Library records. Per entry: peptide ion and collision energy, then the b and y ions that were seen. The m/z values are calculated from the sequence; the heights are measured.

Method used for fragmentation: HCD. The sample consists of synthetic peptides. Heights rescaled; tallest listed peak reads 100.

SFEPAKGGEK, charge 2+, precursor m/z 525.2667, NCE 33
    686.383 100 y7
    235.108 48 b2
    815.426 25 y8
    343.695 21 y7++
    390.198 21 y4
    147.113 19 y1
    589.330 14 y6
    518.293 12 y5
    364.150 8 b3
    903.421 4 b9
    408.217 3 y8++

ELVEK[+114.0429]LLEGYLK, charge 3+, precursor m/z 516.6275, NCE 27
    609.324 100 y5
    722.408 55 y6
    480.282 45 y4
    653.374 26 y10++
    603.840 15 y9++
    835.492 14 y7
    260.197 13 y2
    361.708 13 y6++
    243.134 12 b2
    471.245 12 b4
    539.319 12 y8++
    147.113 11 y1
    826.467 7 b6

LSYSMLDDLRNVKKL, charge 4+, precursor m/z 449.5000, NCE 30
    716.403 100 y12++
    607.367 73 y10++
    550.825 67 y9++
    260.197 58 y2
    672.887 41 y11++
    435.798 38 y7++
    201.123 28 b2
    132.102 27 y1
    841.451 19 y14++
    493.311 13 y8++
    388.292 10 y3
    451.219 10 b4
    290.868 8 y7+++
    405.247 5 y10+++
    555.299 5 b14+++
    1100.642 5 y9
    364.187 4 b3
    379.256 4 y6++
    870.588 4 y7
    1213.726 4 y10
    367.552 3 y9+++
    448.927 3 y11+++
    477.938 3 y12+++
    797.935 3 y13++
    582.259 2 b5
    985.615 2 y8

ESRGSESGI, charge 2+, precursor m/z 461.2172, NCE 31
    790.333 100 b8
    132.102 58 y1
    189.123 50 y2
    646.279 48 b6
    733.311 37 b7
    276.155 10 y3
    217.082 6 b2
    373.183 6 b3
    517.237 6 b5

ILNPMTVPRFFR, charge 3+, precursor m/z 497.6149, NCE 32
    632.835 100 y10++
    575.813 80 y9++
    689.377 29 y11++
    227.175 15 b2
    527.287 6 y8++
    175.119 5 y1
    461.767 5 y7++
    361.708 4 y5++
    341.218 3 b3
    722.410 3 y5
    922.526 2 y7

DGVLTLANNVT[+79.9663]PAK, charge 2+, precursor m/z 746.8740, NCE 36
    272.124 100 b3
    315.203 58 y3
    147.113 47 y1
    894.408 34 y8
    1108.540 29 y10
    173.056 27 b2
    1007.492 18 y9
    385.208 13 b4
    709.328 12 y6

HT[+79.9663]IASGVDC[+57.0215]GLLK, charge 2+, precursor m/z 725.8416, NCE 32
    1019.519 100 y10
    1132.603 92 y11
    590.333 74 y5
    319.080 73 b2
    948.482 65 y9
    260.197 49 y2
    147.113 40 y1
    705.360 29 y6
    1078.402 28 b10
    503.201 24 b4
    432.164 19 b3
    1191.486 19 b11
    430.302 11 y4
    1313.617 8 y12
    746.323 7 b7
    804.428 6 y7

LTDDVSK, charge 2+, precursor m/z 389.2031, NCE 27
    664.315 100 y6
    563.267 57 y5
    234.145 29 y2
    215.139 14 b2
    333.213 14 y3
    448.240 14 y4
    147.113 10 y1

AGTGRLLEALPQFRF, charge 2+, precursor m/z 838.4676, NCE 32
    982.568 100 b10
    694.367 73 y5
    755.928 71 b14++
    878.488 71 y7
    798.447 51 b8
    807.451 43 y6
    443.236 35 b5
    1007.531 35 y8
    1233.699 35 y10
    869.484 31 b9
    1120.615 31 y9
    1207.679 20 b12
    322.187 10 y2
    469.256 8 y3
    556.320 8 b6
    669.404 8 b7
    723.914 8 y12++
    774.438 6 y13++
    1354.748 6 b13
    230.114 4 b3
    435.246 4 b9++
    597.314 4 y4
    166.086 2 y1
    540.314 2 b11++
    604.343 2 b12++
    802.949 2 y14++

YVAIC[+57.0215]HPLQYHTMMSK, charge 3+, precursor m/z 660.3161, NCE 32
    858.905 100 y14++
    1235.591 96 y10
    263.139 85 b2
    766.844 35 y12++
    334.176 30 b3
    686.829 27 y11++
    234.145 26 y2
    597.273 26 y5
    618.299 24 y10++
    365.185 22 y3
    734.332 21 y6
    823.386 20 y13++
    496.226 18 y4
    897.396 18 y7
    908.439 18 y15++
    1025.454 12 y8
    1138.538 11 y9
    1372.650 11 y11
    147.113 10 y1
    1082.545 5 b9
    569.773 4 y9++
    744.350 4 b6
    841.403 3 b7
    1532.681 3 y12
    447.260 2 b4
    954.487 2 b8
    513.231 1 y8++
    691.837 1 b11++
    916.918 1 b15++

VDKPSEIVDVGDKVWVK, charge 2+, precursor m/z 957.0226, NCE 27
    432.261 100 y3
    785.927 67 y14++
    831.472 67 y7
    1144.636 67 y10
    246.181 56 y2
    659.424 56 y5
    769.409 56 b7
    930.541 56 y8
    983.504 56 b9
    1045.568 56 y9
    1570.848 56 y14
    343.198 44 b3
    849.975 44 y15++
    868.477 44 b8
    531.329 33 y4
    656.325 33 b6
    1082.573 33 b10
    1254.621 33 b12
    1257.720 33 y11
    147.113 22 y1
    215.103 22 b2
    440.250 22 b4
    527.282 22 b5
    741.396 22 b14++
    1139.594 22 b11

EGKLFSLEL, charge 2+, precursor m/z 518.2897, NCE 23
    132.102 100 y1
    904.477 68 b8
    775.435 43 b7
    261.145 36 y2
    452.742 24 b8++
    575.319 18 b5
    461.261 11 y4
    662.351 11 b6
    374.229 9 y3
    721.413 5 y6
    388.221 4 b7++
    428.250 4 b4
    608.329 4 y5
    315.166 2 b3
    849.508 2 y7
    906.529 2 y8
    187.071 1 b2

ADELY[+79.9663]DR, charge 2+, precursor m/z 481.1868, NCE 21
    533.176 100 y3
    646.260 66 y4
    187.071 53 b2
    316.114 38 b3
    775.302 35 y5
    388.155 31 y5++
    445.668 24 y6++
    890.329 13 y6
    429.198 12 b4
    290.146 11 y2
    175.119 4 y1
    323.633 2 y4++
    672.228 1 b5
    787.255 1 b6

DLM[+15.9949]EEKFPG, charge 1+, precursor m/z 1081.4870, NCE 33
    909.402 100 b7
    376.154 84 b3
    505.196 81 b4
    634.239 59 b5
    173.092 25 y2
    229.118 24 b2
    448.255 22 y4
    320.160 19 y3
    762.334 14 b6
    966.460 8 y8
    577.298 5 y5
    1006.455 3 b8